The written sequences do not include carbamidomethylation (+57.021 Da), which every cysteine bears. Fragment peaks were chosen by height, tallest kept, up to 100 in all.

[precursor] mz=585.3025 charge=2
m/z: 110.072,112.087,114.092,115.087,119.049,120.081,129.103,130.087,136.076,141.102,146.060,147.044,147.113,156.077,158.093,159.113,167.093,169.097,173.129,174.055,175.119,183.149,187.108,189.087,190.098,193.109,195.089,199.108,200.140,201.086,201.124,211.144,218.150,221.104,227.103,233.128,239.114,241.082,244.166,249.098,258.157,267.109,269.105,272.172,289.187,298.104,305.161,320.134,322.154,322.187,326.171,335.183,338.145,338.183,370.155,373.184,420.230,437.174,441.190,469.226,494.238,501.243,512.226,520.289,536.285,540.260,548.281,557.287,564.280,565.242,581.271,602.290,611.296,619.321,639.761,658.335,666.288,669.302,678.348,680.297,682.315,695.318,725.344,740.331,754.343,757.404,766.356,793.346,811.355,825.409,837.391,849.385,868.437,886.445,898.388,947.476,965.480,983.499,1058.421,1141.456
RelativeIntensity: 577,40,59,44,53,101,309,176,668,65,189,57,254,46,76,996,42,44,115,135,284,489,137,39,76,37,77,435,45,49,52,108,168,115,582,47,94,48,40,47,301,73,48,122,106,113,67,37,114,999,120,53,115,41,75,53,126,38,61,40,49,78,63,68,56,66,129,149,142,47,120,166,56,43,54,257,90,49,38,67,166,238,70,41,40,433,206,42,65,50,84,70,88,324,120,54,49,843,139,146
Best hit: SVPEVTHMAAK
Confidence in the match: very high
Next best: none found
PTMs: none
Chemical formula: C50H84N14O16S
Calculated monoisotopic mass: 1168.5910 Da
Precursor error: -0.5 ppm
Backbone bonds with an ion: 9 of 10
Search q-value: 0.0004
Measured neutral mass: 1168.590 Da
Interpreted peaks:
159.113,a2
983.499,y9
110.072,imm. H
757.404,y7
886.445,y8
129.103,y1-H2O
658.335,y6
147.113,y1
695.318,int PEVTHM
130.087,y1-NH3
218.150,y2
557.287,y5
564.280,int PEVTH
187.108,b2
420.230,y4
326.171,int VPE
289.187,y3
868.437,y8-H2O
370.155,int THM
540.260,y5-NH3
441.190,int THMA
201.124,y2-NH3
965.480,y9-H2O
200.140,y2-H2O
169.097,b2-H2O
338.183,int VTH
469.226,int VTHM

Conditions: The study covers Spodoptera frugiperda and Trichoplusia ni. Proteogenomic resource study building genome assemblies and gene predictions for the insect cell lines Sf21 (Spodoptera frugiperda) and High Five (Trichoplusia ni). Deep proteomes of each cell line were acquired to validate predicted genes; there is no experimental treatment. Recorded for this sample: strain: Sf21; material: cells; extract: tryptic peptides, high pH reversed-phase prefractionated; method: MaxQuant Andromeda peak list, HCD FTMS. The protease here was trypsin. Peaks come from MaxQuant's processed lists, in which most multiply charged fragments are given as 1+.